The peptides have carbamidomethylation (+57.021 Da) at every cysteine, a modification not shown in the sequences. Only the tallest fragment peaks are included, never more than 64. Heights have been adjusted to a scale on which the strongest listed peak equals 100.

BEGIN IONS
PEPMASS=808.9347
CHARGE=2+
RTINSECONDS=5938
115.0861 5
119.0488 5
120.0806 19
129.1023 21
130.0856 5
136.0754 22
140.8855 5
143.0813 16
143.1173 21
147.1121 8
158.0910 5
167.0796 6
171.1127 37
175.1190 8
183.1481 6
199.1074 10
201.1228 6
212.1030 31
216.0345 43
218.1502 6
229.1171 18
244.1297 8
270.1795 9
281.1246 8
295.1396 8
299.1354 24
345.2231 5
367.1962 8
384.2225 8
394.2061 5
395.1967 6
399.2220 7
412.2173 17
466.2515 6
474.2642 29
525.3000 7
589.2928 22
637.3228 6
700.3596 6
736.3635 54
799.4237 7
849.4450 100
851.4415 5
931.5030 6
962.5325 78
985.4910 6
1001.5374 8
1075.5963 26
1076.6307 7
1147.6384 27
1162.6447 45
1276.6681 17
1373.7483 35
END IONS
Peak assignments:
y1: 175.1190
y3: 345.2231
y4: 474.2642
y5: 589.2928
y6: 736.3635
y7: 849.4450
y8: 962.5325
y9: 1075.5963
y10: 1162.6447
y11: 1276.6681
y12: 1373.7483
b2: 143.0813
b3: 244.1297
y1-NH3: 158.0910
b7-H2O: 637.3228
a2: 115.0861
int LG-CO: 143.1173
int LG: 171.1127
int TP: 199.1074
int SL: 201.1228
int PN: 212.1030
int PNS-H2O: 281.1246
int PNS: 299.1354
int PNSL: 412.2173
int PNSLI: 525.3000
imm F: 120.0806
Best hit: AATPNSLILFDELGR [0.99]
Mods: none
Molecular formula: C72H117N19O23
Precursor error: -1.3 ppm
Bonds covered: 12 of 14
Source protein: DNA mismatch repair protein MutS (mutS, Q8DRW8)
Protein positions: 671-685
Species: Streptococcus mutans
Measured neutral mass: 1615.855 Da

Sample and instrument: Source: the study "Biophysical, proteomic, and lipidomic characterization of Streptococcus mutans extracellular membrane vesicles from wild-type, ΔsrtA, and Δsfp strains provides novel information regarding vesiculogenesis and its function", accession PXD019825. Organism of origin: Streptococcus mutans serotype C. The sample: material: cytoplasmic membrane; medium: Terleckyj defined medium; genotype: srtA deletion. The proteins were cleaved with trypsin. Instrument | Q Exactive HF.